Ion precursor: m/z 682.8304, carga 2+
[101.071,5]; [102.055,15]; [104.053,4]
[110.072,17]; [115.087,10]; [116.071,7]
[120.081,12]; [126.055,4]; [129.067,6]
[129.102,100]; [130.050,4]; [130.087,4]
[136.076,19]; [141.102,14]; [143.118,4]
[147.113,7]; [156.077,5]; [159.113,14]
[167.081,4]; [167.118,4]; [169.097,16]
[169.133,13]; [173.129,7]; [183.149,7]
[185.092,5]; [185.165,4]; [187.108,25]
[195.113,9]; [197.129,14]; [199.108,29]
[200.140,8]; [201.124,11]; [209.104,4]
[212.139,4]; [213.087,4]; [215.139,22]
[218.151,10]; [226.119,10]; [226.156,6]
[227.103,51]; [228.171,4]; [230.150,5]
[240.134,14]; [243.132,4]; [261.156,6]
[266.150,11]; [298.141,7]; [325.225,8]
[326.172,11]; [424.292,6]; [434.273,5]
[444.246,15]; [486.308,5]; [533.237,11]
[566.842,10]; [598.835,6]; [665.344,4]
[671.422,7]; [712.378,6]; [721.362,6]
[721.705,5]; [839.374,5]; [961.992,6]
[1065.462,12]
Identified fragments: y1 +K (147.113); y2 +N (261.156); y7 (839.374); y9 +PE (1065.462); y9(2+) (533.237); b2 +SV (187.108); y1-H2O (129.102); y1-NH3 (130.087); b2-H2O (169.097); a2 (159.113); immonium Q (101.071); immonium E (102.055); immonium M (104.053); immonium F (120.081)
Sequences that fit:
  SVIPEGQFMDNK | strong
Mods: none
Formula: C59H93N15O20S
Precursor mass error: +1.5 ppm
Intensity explained: 34%
Bond coverage: 5 of 11
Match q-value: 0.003

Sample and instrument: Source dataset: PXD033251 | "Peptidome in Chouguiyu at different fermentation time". Organism: Siniperca chuatsi. Experimental condition: material: fermented fish (Chouguiyu); treatment: spontaneous fermentation; time: 8 days fermentation; extract: peptide extract (0.01 M HCl, ethanol deproteinised). These are peptides measured without any protease digest. The mass spectrometer used was Q Exactive HF, with HCD as the fragmentation method.